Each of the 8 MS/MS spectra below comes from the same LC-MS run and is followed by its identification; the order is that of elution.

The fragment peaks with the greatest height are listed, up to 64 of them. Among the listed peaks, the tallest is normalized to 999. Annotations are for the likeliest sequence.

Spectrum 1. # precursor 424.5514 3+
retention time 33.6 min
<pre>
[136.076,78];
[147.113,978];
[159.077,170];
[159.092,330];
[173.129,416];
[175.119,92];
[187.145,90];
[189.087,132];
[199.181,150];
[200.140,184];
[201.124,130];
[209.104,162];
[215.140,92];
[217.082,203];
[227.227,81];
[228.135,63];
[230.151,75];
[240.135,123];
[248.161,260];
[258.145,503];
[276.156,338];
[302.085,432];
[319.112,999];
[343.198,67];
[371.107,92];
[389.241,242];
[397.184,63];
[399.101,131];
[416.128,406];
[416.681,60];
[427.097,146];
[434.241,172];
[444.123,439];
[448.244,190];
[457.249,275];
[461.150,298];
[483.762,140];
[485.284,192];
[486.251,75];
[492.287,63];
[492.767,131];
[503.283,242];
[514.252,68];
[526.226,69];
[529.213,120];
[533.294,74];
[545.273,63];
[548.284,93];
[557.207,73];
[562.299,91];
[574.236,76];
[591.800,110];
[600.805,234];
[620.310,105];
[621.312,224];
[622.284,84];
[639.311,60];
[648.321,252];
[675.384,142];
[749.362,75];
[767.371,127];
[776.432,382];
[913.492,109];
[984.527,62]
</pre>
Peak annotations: {"147.113": "y1", "159.077": "b2", "159.092": "imm(W)", "230.151": "y2-H2O", "248.161": "y2", "343.198": "int TLQ", "434.241": "y3", "448.244": "y7-H2O++", "457.249": "y7++", "483.762": "y8-H2O++", "492.767": "y8++", "545.273": "y4-NH3", "548.284": "y9-H2O++", "562.299": "y4", "591.800": "y10-H2O++", "600.805": "y10++", "675.384": "y5", "776.432": "y6", "913.492": "y7", "984.527": "y8"}
Interpretation: ASEAHTLQWTK - 99%
Modifications: none; Calculated monoisotopic mass: 1270.6306 Da; Mass error: +1.4 ppm; Intensity explained: 33%; Protein's organism: Danio rerio; Order taken from the database: none

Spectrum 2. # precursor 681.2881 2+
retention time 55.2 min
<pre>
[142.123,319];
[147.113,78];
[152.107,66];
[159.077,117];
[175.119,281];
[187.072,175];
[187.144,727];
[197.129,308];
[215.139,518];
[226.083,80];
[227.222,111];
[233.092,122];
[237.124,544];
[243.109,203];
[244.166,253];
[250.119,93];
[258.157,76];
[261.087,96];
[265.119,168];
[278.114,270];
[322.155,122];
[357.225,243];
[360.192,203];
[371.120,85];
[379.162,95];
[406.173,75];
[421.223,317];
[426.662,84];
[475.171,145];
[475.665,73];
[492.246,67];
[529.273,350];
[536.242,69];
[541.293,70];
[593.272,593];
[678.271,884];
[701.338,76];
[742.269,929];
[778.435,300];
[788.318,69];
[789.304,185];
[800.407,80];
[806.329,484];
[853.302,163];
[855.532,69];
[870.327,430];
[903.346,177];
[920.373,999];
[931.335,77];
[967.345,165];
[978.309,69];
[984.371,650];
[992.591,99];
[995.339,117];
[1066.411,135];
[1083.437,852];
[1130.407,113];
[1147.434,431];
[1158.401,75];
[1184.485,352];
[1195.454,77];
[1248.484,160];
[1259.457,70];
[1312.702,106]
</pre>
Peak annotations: {"175.119": "y1", "187.144": "a2", "197.129": "b2-H2O", "215.139": "b2", "237.124": "int TY-CO", "243.109": "int NQ", "250.119": "int YN-CO", "258.157": "y2-CH4SO", "265.119": "int TY", "278.114": "int YN", "322.155": "y2", "357.225": "y3-CH4SO", "360.192": "b3-H2O", "379.162": "int TYN", "406.173": "int YNQ", "421.223": "y3", "426.662": "y7-H2O++", "492.246": "b4", "529.273": "y5-CH4SO", "593.272": "y5", "678.271": "y6-CH4SO", "742.269": "y6", "806.329": "y7-CH4SO", "853.302": "y7-NH3", "870.327": "y7", "920.373": "y8-CH4SO", "967.345": "y8-NH3", "984.371": "y8", "1083.437": "y9-CH4SO", "1130.407": "y9-NH3", "1147.434": "y9", "1184.485": "y10-CH4SO", "1248.484": "y10"}
Interpretation: ITYNQC[+45.9877]GDVM[+15.9949]R - 90%

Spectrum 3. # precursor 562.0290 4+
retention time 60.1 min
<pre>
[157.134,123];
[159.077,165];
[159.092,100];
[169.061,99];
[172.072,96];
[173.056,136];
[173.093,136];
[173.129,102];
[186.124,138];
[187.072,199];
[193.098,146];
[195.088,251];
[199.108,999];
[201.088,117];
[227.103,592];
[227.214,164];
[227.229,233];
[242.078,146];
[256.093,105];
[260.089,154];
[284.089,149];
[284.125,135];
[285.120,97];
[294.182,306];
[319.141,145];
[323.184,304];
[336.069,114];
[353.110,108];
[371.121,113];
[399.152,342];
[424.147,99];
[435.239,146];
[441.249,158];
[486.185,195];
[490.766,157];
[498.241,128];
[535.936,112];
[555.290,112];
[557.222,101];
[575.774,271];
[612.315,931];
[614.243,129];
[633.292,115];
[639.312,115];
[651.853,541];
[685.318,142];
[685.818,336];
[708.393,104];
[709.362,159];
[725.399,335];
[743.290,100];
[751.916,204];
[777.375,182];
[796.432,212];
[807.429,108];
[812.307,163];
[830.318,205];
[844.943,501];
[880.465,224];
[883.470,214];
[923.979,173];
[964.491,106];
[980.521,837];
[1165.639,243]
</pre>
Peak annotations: {"159.077": "int SA", "169.061": "int EG-H2O", "172.072": "int GN", "173.056": "int GD", "186.124": "int GK", "187.072": "int EG", "195.088": "int HG", "199.108": "a2", "227.103": "b2", "242.078": "int GDS-H2O", "260.089": "int GDS", "284.125": "b3", "294.182": "y2", "319.141": "int GNF", "323.184": "int HGK", "399.152": "b4", "441.249": "y3", "486.185": "b5", "490.766": "y9++", "555.290": "y4", "557.222": "b6", "612.315": "y5", "614.243": "b7", "633.292": "b13++", "651.853": "y12++", "708.393": "y13++", "725.399": "y6", "743.290": "b8", "751.916": "y14++", "796.432": "y7", "807.429": "y15-H2O++", "812.307": "b9-H2O", "830.318": "b9", "844.943": "y16++", "880.465": "y17++", "883.470": "y8", "923.979": "y18++", "980.521": "y9", "1165.639": "y11"}
Interpretation: PEGDSAGESIHGKPSAIGNFFK - 99%
Modifications: none; Calculated monoisotopic mass: 2244.0811 Da; Mass error: +2.6 ppm; Intensity explained: 74%; Protein's organism: Danio rerio; Order taken from the database: P1-E2, G12-K13, F21-K22

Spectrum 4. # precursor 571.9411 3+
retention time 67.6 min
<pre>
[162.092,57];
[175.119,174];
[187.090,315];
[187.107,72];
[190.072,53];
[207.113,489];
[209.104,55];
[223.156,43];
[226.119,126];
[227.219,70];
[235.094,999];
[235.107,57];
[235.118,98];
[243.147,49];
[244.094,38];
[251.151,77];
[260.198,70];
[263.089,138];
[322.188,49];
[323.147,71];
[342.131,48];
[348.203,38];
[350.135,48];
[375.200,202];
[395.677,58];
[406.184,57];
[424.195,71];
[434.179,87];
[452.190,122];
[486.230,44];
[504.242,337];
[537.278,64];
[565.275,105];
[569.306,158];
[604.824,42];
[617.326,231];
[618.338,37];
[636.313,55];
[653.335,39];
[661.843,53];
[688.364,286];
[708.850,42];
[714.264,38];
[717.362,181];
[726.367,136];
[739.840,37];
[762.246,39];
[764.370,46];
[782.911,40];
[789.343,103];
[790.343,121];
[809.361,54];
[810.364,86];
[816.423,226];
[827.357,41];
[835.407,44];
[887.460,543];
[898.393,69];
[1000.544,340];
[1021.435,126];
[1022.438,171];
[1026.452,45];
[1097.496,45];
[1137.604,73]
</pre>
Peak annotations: {"175.119": "y1", "209.104": "int AH", "223.156": "int HL-CO", "235.094": "a2", "244.094": "int EN", "251.151": "int HL", "263.089": "b2", "322.188": "int AHL", "323.147": "int NAH", "375.200": "y3", "452.190": "int ENAH", "486.230": "y4-H2O", "504.242": "y4", "569.306": "y10++", "604.824": "y11++", "617.326": "y5", "653.335": "y12-NH3++", "661.843": "y12++", "688.364": "y6", "714.264": "b6", "717.362": "y13-H2O++", "726.367": "y13++", "782.911": "y14++", "816.423": "y7", "827.357": "b7", "887.460": "y8", "898.393": "b8", "1000.544": "y9", "1026.452": "b9", "1097.496": "b10", "1137.604": "y10"}
Interpretation: C[+45.9877]LENAHLAQALEAER - 90%

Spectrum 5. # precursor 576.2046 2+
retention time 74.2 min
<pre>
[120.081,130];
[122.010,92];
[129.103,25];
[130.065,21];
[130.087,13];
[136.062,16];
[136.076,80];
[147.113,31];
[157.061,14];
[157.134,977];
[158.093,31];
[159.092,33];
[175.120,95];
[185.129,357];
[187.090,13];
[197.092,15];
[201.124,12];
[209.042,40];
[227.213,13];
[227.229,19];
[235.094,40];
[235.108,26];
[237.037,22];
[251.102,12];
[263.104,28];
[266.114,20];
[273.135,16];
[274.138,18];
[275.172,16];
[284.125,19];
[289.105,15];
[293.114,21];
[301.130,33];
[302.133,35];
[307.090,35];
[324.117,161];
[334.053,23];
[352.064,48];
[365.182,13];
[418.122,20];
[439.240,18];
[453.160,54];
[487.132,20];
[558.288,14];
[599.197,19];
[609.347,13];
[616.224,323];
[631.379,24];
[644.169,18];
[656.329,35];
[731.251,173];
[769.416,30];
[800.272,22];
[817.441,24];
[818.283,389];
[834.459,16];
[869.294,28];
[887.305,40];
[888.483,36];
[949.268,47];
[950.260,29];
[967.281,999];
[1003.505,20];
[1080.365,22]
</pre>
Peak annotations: {"136.076": "imm(Y)", "157.134": "a2", "158.093": "y1-NH3", "175.120": "y1", "185.129": "b2", "209.042": "int C[+45.9877]S-CO", "237.037": "int C[+45.9877]S", "293.114": "int YE", "307.090": "y2-NH3", "324.117": "y2", "334.053": "int C[+45.9877]SD-H2O", "352.064": "int C[+45.9877]SD", "453.160": "y3", "599.197": "y4-NH3", "616.224": "y4", "731.251": "y5", "800.272": "y6-H2O", "818.283": "y6", "949.268": "y7-H2O", "950.260": "y7-NH3", "967.281": "y7", "1080.365": "y8"}
Interpretation: ALC[+45.9877]SDYEC[+45.9877]R - 90%
Protein's organism: Danio rerio

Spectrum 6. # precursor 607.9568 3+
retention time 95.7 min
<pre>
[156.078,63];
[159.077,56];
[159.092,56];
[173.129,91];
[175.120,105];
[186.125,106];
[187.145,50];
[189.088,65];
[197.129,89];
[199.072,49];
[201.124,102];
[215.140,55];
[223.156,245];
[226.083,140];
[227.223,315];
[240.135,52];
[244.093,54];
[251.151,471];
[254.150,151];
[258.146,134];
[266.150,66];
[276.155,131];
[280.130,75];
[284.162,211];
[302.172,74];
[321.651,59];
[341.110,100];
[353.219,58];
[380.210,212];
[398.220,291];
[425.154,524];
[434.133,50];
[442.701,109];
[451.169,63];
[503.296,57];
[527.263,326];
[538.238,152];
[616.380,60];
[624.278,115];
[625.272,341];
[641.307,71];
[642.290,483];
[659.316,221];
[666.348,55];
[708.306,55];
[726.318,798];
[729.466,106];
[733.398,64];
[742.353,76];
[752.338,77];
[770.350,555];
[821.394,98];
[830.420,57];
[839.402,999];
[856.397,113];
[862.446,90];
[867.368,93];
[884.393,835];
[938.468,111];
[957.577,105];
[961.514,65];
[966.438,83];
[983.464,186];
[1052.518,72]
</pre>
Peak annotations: {"173.129": "int SI-CO", "187.145": "int LT-CO", "189.088": "int TS", "197.129": "int LT-H2O", "201.124": "int SI", "215.140": "int LT", "223.156": "a2", "244.093": "int DQ", "251.151": "b2", "258.146": "y2-H2O", "276.155": "y2", "284.162": "int LTS-H2O", "302.172": "int LTS", "321.651": "b5++", "380.210": "b3-H2O", "398.220": "b3", "425.154": "y3", "442.701": "b7++", "451.169": "int TSIC[+45.9877]", "527.263": "b4", "538.238": "y4", "624.278": "b5-H2O", "625.272": "y5", "642.290": "b5", "708.306": "y6-H2O", "726.318": "y6", "742.353": "a6", "752.338": "b6-H2O", "770.350": "b6", "821.394": "y7-H2O", "839.402": "y7", "856.397": "a7", "867.368": "b7-NH3", "884.393": "b7", "938.468": "y8", "966.438": "b8-NH3", "983.464": "b8", "1052.518": "y9"}
Interpretation: HLFEDQNVLTSIC[+45.9877]EK - 90%
Protein's organism: Danio rerio

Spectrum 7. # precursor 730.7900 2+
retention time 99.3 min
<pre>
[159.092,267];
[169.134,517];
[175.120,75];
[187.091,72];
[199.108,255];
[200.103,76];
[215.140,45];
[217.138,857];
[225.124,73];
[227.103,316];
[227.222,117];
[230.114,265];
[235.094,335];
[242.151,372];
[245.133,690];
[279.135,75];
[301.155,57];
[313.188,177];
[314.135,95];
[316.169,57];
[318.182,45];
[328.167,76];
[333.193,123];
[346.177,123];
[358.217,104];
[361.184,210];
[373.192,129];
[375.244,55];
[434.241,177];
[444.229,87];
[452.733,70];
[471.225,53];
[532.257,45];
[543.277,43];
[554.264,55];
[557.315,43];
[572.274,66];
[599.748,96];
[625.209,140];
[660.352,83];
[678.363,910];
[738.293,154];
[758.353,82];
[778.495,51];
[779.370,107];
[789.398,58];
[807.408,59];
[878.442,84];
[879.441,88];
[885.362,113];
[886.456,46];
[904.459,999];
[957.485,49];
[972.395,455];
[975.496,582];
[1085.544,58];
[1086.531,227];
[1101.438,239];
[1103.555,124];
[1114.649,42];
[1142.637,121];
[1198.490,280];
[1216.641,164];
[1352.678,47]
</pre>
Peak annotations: {"175.120": "y1", "235.094": "a2", "361.184": "y3", "599.748": "y10++", "625.209": "y5", "738.293": "y6", "885.362": "y7", "972.395": "y8", "1101.438": "y9", "1198.490": "y10"}
Interpretation: C[+45.9877]IPESFLC[+45.9877]DGER - 90%
Protein's organism: Danio rerio

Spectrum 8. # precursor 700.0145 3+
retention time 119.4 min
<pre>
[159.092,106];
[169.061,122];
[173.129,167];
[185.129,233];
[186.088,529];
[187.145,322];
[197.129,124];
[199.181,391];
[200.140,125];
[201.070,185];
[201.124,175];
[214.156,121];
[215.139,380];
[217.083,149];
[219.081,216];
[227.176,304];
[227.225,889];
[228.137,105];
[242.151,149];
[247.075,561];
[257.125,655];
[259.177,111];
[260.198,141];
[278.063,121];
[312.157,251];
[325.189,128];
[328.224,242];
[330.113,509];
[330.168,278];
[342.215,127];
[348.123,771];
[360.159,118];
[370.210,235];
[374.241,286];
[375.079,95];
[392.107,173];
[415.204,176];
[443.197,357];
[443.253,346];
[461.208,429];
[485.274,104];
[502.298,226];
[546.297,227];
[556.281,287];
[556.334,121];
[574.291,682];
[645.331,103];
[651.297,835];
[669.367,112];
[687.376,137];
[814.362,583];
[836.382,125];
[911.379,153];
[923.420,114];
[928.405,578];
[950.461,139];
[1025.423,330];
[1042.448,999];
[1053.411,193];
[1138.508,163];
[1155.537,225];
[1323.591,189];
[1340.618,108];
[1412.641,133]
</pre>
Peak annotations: {"185.129": "int IA", "186.088": "int GQ", "187.145": "int TL-CO", "197.129": "int TL-H2O", "199.181": "int LL-CO", "200.140": "int IN-CO", "214.156": "int QI-CO", "215.139": "int TL", "217.083": "int DT", "219.081": "a2", "227.176": "int LL", "228.137": "int IN", "242.151": "int QI", "247.075": "b2", "257.125": "int AGQ", "260.198": "y2", "278.063": "int C[+45.9877]Q", "312.157": "int DTL-H2O", "328.224": "int TLL", "330.113": "b3-H2O", "330.168": "int DTL", "348.123": "b3", "370.210": "int IAGQ", "374.241": "y3", "392.107": "int C[+45.9877]QN", "443.197": "b4-H2O", "443.253": "int DTLL", "461.208": "b4", "485.274": "y4-NH3", "502.298": "y4", "546.297": "a5", "556.281": "b5-H2O", "574.291": "b5", "651.297": "y5", "669.367": "b6-H2O", "687.376": "b6", "814.362": "y6", "911.379": "y7-NH3", "928.405": "y7", "1025.423": "y8-NH3", "1042.448": "y8", "1138.508": "y9-NH3", "1155.537": "y9", "1323.591": "y11-NH3", "1340.618": "y11"}
Interpretation: MDTLLIAGQINNYC[+45.9877]QNIK - 90%
Protein's organism: Danio rerio

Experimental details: The sample is from Danio rerio. The digest was prepared with trypsin. Fragmentation mode: HCD.